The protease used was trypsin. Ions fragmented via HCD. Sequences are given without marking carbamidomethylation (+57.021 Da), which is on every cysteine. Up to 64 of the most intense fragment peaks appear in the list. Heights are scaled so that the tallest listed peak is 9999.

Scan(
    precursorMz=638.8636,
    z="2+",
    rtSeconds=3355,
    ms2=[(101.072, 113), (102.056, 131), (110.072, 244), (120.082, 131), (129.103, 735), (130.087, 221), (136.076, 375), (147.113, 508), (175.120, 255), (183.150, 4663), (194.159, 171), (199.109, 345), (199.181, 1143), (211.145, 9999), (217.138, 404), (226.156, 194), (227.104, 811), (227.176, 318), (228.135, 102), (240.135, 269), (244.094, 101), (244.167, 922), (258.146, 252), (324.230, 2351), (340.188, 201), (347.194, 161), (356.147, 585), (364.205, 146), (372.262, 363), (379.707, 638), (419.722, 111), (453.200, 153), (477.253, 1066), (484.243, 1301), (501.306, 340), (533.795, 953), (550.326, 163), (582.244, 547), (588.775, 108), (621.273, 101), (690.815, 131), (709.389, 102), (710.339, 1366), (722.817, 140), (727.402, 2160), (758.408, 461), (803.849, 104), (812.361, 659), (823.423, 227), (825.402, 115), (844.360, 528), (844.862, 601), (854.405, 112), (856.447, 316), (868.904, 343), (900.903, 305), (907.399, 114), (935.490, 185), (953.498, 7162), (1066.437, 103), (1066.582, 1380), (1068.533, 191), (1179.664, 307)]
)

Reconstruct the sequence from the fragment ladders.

Precursor at m/z 638.8636 and 2+, hence neutral mass 1275.713 Da.

The y ions, taken from the C-terminus, build up from water plus a proton (19.018):
y1 147.113: +128.095 = K
y2 244.167: +97.054 = P
y3 372.262: +128.095 = K
y4 501.306: +129.044 = E
y6 727.402: +226.096 = a gap consistent with E + P
y7 856.447: +129.045 = E
y8 953.498: +97.051 = P
y9 1066.582: +113.084 = L/I
y10 1179.664: +113.082 = L/I
Remaining mass between the last y ion and MH+: 97.06 = P

b series, read from the N-terminus, starting from a proton (1.007):
b2 211.145: +210.138 = a gap consistent with L/I + P
b3 324.230: +113.085 = L/I
b5 550.326: +226.096 = a gap consistent with E + P

These singly charged ions give only part of the sequence: PLLPE[gap 226.096]EKPK. Leu and Ile weigh the same, so both are written L.

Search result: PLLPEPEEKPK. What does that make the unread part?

Gap 226.096 -> PE (226.095)
Whole peptide: calculated 1275.707 Da, measured 1275.713.

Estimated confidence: high
Identified fragments: [(211.145, "b2"), (953.498, "y8"), (183.150, "a2"), (324.230, "b3"), (727.402, "y6"), (1066.582, "y9"), (710.339, "int(PEPEEK)"), (484.243, "int(PEEK)"), (199.181, "int(LL-28)"), (477.253, "y8(2+)"), (533.795, "y9(2+)"), (244.167, "y2"), (227.104, "int(PE)"), (129.103, "y1-18"), (356.147, "int(EPE)"), (582.244, "int(PEPEE)"), (147.113, "y1"), (758.408, "b7-18"), (372.262, "y3"), (199.109, "int(PE-28)"), (501.306, "y4"), (227.176, "int(LL)"), (856.447, "y7"), (1179.664, "y10"), (240.135, "int(EK-18)"), (258.146, "int(EK)"), (130.087, "y1-17"), (340.188, "int(LPE)"), (226.156, "y2-18"), (935.490, "y8-18"), (550.326, "b5"), (453.200, "int(PEPE)"), (364.205, "y6(2+)"), (102.056, "imm(E)"), (419.722, "y7-18(2+)"), (709.389, "y6-18")]